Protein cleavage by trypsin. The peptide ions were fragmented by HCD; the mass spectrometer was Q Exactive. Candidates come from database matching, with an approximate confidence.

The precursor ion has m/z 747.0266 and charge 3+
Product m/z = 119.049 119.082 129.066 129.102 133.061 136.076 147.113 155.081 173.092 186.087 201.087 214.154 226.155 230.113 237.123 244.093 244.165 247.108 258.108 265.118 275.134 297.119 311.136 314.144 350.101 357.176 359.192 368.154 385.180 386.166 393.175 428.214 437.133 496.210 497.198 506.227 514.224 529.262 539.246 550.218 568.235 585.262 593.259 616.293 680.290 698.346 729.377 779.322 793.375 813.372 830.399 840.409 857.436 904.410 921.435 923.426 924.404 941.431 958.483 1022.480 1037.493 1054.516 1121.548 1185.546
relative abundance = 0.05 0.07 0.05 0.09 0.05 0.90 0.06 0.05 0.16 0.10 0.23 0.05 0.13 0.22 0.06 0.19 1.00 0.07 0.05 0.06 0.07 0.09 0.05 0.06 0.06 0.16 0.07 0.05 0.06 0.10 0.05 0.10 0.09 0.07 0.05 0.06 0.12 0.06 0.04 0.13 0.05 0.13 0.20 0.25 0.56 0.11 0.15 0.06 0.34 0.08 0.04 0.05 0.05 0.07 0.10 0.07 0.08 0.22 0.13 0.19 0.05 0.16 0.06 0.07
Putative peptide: AEGQQALDQLYTQLSSM[Oxidation]DPK
Confidence: 0.99
Competing matches: n/a
Mods: oxidation on M17 | Calculated monoisotopic mass: 2238.0474 Da | Precursor mass error: +4.7 ppm | Matched intensity: 90%
Fragment ions: y1 at 147.113 | y2 at 244.165 | y3 at 359.192 | y4 at 506.227 | y5 at 593.259 | y6 at 680.290 | y7 at 793.375 | y8 at 921.435 | y9 at 1022.480 | y10 at 1185.546 | b2 at 201.087 | b3 at 258.108 | b4 at 386.166 | b5 at 514.224 | b6 at 585.262 | b7 at 698.346 | b8 at 813.372 | b9 at 941.431 | b10 at 1054.516 | y1-H2O at 129.102 | y2-H2O at 226.155 | y5-CH4SO at 529.262 | y6-CH4SO at 616.293 | y7-CH4SO at 729.377 | y8-CH4SO at 857.436 | y8-NH3 at 904.410 | y9-CH4SO at 958.483 | y10-CH4SO at 1121.548 | b4-H2O at 368.154 | b5-H2O at 496.210 | b5-NH3 at 497.198 | b6-NH3 at 568.235 | b9-H2O at 923.426 | b9-NH3 at 924.404 | b10-NH3 at 1037.493 | a2 at 173.092 | a3 at 230.113 | int. GQ at 186.087 | int. YT-CO at 237.123 | int. DQ at 244.093 | int. YT-H2O at 247.108 | int. YT at 265.118 | int. GQQ at 314.144 | int. SM[Oxidation]D at 350.101 | int. LDQ at 357.176 | int. GQQA at 385.180 | int. YTQ at 393.175 | int. QALD at 428.214 | int. SSM[Oxidation]D at 437.133 | imm Y at 136.076